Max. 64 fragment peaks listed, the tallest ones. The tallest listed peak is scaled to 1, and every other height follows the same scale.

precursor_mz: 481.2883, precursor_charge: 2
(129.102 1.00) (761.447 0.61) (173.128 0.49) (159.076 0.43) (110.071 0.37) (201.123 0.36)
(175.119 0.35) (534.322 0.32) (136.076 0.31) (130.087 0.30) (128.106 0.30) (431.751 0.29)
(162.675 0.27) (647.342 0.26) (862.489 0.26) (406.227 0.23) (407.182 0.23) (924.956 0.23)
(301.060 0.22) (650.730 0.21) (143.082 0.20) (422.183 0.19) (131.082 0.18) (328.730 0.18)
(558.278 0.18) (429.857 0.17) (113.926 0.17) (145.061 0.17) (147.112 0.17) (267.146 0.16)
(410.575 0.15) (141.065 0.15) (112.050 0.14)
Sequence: VTNIKTSAK
Estimated probability: 99%
Not ruled out: n/a
PTMs: none
Chemical formula: C41H76N12O14
Bonds covered: 5 of 8
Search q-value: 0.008
Protein match: WD repeat-containing protein 3 (WDR3, Q9UNX4)
Taxon: Homo sapiens
Observed mass: 960.562 Da
Order not shown by the fragments: N3-I4, T6-A8
Fragment annotation: 147.112 (y1 +K); 406.227 (y4 +TSA); 534.322 (y5 +K); 761.447 (y7 +NI); 862.489 (y8 +T); 431.751 (y8(2+)); 201.123 (b2 +VT); 129.102 (y1-H2O); 130.087 (y1-NH3); 173.128 (a2)

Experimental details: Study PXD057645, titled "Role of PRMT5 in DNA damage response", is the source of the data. The sample is from Homo sapiens. Sample details: treatment: untreated. Digested with trypsin. Run on Orbitrap Exploris 240, fragmented with HCD.